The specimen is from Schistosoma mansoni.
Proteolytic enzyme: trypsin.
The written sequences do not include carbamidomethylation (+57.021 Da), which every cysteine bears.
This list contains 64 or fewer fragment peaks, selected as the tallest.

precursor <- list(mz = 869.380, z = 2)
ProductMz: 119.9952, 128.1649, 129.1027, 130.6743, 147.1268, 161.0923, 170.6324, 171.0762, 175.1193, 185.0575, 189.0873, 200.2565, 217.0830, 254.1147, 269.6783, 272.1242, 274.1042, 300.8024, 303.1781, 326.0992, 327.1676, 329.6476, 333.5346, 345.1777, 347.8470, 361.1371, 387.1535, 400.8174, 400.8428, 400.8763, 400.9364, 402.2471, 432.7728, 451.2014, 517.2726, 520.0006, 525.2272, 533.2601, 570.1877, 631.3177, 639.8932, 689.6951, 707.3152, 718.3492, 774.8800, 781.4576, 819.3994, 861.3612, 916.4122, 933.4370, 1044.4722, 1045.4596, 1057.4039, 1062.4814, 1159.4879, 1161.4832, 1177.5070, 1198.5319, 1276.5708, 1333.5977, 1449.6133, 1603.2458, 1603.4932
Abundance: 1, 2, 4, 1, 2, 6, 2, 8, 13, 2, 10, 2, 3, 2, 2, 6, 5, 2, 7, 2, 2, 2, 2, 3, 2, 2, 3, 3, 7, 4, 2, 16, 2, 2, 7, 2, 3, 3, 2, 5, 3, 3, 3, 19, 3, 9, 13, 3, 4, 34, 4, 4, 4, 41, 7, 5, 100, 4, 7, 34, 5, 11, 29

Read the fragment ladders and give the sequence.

Neutral mass 1736.745 Da (precursor m/z 869.380, 2+).

Stepping through the y ions from the C-terminus, beginning from water plus a proton (19.018):
y1 175.1193: +156.1015 = R
y2 303.1781: +128.0588 = Q
y3 402.2471: +99.0690 = V
y4 517.2726: +115.0255 = D
y5 631.3177: +114.0451 = N
y6 718.3492: +87.0315 = S
y7 819.3994: +101.0502 = T
y8 933.4370: +114.0376 = N
y9 1062.4814: +129.0444 = E
y10 1177.5070: +115.0256 = D
y11 1276.5708: +99.0638 = V
y12 1333.5977: +57.0269 = G
From the final y ion to the full peptide (MH+): 404.16 = a stretch that the mass alone does not identify

These steps get as far as [404.16]GVDENTSNDVQR, leaving the gaps open.

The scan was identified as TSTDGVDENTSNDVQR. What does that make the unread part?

- TSTD: calculated 404.154, observed 404.16
Calculated mass 1736.745 Da; observed 1736.745 Da.

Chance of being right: 99%
Ions assigned:
161.0923 a2
171.0762 b2-18
175.1193 y1
189.0873 b2
217.0830 TD internal
272.1242 b3-18
274.1042 TDG internal
303.1781 y2
361.1371 STDG internal
387.1535 b4-18
402.2471 y3
517.2726 y4
631.3177 y5
718.3492 y6
819.3994 y7
916.4122 y8-17
933.4370 y8
1044.4722 y9-18
1045.4596 y9-17
1062.4814 y9
1177.5070 y10
1276.5708 y11
1333.5977 y12